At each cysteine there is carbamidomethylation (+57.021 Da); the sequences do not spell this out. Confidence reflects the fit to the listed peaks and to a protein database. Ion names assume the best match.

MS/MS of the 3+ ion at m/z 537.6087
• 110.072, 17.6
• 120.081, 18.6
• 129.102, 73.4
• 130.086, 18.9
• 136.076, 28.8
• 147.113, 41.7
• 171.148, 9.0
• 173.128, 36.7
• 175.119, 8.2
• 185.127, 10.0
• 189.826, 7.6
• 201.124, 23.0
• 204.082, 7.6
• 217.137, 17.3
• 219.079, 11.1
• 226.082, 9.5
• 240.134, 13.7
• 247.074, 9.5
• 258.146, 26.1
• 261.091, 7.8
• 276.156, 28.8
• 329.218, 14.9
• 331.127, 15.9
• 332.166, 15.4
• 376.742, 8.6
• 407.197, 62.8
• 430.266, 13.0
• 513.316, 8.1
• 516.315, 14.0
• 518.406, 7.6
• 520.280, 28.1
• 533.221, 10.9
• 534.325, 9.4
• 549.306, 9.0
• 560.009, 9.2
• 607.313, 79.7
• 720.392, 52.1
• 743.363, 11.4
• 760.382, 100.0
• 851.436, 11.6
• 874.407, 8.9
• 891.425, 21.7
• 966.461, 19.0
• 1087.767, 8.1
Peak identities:
147.113 y1
276.156 y2
407.197 y3
520.280 y4
607.313 y5
720.392 y6
851.436 y7
966.461 y8
329.218 b3
430.266 b4
760.382 b7
891.425 b8
129.102 y1-H2O
130.086 y1-NH3
258.146 y2-H2O
743.363 b7-NH3
173.128 internal VT-CO
201.124 internal VT
219.079 internal DM-CO
247.074 internal DM
261.091 internal ME
331.127 internal SQD
332.166 internal MLS
Assignment: KVTTSQDMLSIMEK
Probability correct: 0.99
Elemental formula: C67H119N17O24S2 | Monoisotopic mass: 1609.8055 Da | Share of listed intensity explained: 75% | From protein: Plasma protease C1 inhibitor (SERPING1, P05155) | Protein positions: 402-415 | Observed mass: 1609.804 Da

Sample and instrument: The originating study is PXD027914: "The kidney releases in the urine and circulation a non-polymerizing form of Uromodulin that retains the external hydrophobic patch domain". The analysed material came from Homo sapiens. Recorded for this sample: material: urine; method: Orbitrap Exploris 480, FAIMS 3 compensation voltages, 180 min gradient. Enzyme: trypsin. MS/MS fragmentation: HCD.